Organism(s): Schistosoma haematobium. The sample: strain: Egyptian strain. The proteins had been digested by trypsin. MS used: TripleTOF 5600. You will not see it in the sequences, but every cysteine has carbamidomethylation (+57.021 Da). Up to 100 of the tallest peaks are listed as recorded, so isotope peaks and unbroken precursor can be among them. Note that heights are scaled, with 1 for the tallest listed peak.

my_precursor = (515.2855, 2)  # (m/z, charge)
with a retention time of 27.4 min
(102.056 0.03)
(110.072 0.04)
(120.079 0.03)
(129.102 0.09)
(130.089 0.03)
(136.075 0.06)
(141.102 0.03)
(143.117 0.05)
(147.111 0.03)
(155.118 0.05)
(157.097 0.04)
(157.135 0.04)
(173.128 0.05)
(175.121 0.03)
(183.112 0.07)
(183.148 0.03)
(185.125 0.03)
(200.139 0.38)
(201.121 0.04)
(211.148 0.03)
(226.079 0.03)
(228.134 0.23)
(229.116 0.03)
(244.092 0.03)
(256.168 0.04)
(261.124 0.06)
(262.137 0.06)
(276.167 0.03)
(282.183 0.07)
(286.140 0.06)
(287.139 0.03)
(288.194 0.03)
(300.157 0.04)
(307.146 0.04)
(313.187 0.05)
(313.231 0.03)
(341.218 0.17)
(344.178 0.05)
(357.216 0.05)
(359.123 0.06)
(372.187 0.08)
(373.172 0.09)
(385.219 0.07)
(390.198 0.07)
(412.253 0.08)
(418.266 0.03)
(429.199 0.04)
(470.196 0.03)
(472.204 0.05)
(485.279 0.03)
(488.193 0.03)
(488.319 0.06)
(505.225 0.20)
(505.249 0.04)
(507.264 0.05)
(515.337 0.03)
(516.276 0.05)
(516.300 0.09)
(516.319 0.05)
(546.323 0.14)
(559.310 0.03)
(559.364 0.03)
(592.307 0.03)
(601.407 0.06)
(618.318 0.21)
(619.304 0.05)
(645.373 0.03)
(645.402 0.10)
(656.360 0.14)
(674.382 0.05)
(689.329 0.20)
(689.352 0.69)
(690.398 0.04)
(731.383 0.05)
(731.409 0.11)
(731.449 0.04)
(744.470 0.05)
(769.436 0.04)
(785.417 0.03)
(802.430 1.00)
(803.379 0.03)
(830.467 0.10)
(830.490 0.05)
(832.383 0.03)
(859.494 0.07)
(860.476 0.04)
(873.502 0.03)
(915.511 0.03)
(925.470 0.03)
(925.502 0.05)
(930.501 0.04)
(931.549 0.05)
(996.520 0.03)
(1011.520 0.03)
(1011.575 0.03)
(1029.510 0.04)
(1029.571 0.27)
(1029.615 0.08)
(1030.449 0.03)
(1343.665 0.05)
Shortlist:
- NLLAIDQDK: 0.99
Modified residues: none; Formula: C44H76N12O16; Theoretical neutral mass: 1028.5502 Da; Mass error: +6.0 ppm; Cleavages seen: 8 of 8; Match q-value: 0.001; Protein's organism: Schistosoma haematobium; Residues the ladder does not order: none
Interpreted peaks:
802.430  y7+
689.352  y6+
200.139  a2+
228.134  b2+
505.225  y4+
341.218  b3+
129.102  y1-H2O+
373.172  y3-NH3+
372.187  y3-H2O+
412.253  b4+
390.198  y3+
262.137  y2+
472.204  int. IDQD
300.157  int. AID
915.511  y8+
244.092  int. DQ
130.089  y1-NH3+
229.116  int. ID
147.111  y1+
488.193  y4-NH3+